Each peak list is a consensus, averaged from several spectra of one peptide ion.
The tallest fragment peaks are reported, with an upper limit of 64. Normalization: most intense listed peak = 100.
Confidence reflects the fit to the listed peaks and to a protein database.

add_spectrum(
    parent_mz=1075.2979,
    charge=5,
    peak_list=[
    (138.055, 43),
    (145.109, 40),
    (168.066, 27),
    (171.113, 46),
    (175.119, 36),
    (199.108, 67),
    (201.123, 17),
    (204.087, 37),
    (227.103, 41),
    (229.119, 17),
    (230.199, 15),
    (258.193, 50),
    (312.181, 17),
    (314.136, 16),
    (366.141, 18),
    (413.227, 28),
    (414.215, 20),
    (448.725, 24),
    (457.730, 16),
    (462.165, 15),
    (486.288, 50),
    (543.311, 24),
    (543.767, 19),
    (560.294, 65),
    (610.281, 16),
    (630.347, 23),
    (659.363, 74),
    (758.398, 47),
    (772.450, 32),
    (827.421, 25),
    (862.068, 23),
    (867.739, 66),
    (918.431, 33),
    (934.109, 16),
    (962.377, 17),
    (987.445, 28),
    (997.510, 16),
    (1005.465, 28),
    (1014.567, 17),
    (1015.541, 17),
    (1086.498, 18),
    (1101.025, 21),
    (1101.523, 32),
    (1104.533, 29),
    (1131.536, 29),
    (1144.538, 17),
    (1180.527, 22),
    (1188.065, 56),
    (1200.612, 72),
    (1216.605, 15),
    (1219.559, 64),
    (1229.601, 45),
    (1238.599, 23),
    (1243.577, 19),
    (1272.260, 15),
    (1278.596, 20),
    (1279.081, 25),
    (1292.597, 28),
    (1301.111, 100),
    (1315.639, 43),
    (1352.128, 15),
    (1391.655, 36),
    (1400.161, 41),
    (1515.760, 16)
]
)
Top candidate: (itraq4)-LPMGSQC(cam)SVDLES(ph)ASGEK(itraq4)DLTPTPESSGSFQEHTVDGENQIVFTHR
Certainty: 45%
Not ruled out: (itraq4)-LPMGSQC(cam)SVDLESAS(ph)GEK(itraq4)DLTPTPESSGSFQEHTVDGENQIVFTHR, probability 40%; (itraq4)-LPMGSQC(cam)SVDLESASGEK(itraq4)DLT(ph)PTPESSGSFQEHTVDGENQIVFTHR, probability 5%; (itraq4)-LPMGSQC(cam)SVDLESASGEK(itraq4)DLTPT(ph)PESSGSFQEHTVDGENQIVFTHR, probability 5%
Protein: Tenascin (Tnc, Q80YX1) | Taxon: Mus musculus
Labelled peaks (first sequence):
tag ion 145.109
int TP-CO 171.113
y1 175.119
int TP 199.108
int TV 201.123
int PE 227.103
int DL 229.119
a1 230.199
b1 258.193
y2 312.181
int PES 314.136
y3 413.227
int C(cam)SVD 462.165
b3 486.288
b4 543.311
y4 560.294
b5 630.347
y5 659.363
b6 758.398
y6 772.450
y23+++ 867.739
b7 918.431
b8-H2O 987.445
y8-NH3 997.510
b8 1005.465
y19++ 1101.025
y19++ iso1 1101.523
b9 1104.533
b19-H3PO4++ 1131.536
y20++ 1144.538
b19++ 1180.527
y21++ 1188.065
y10 1200.612
b10 1219.559
b21-H3PO4++ 1238.599
y22-H2O++ 1243.577
b21-H2O++ 1278.596
b21-NH3++ 1279.081
y23-NH3++ 1292.597
y23++ 1301.111
y11 1315.639
y25++ 1400.161
y13 1515.760

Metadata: Species of origin: Mus musculus. Peptides were fragmented with HCD.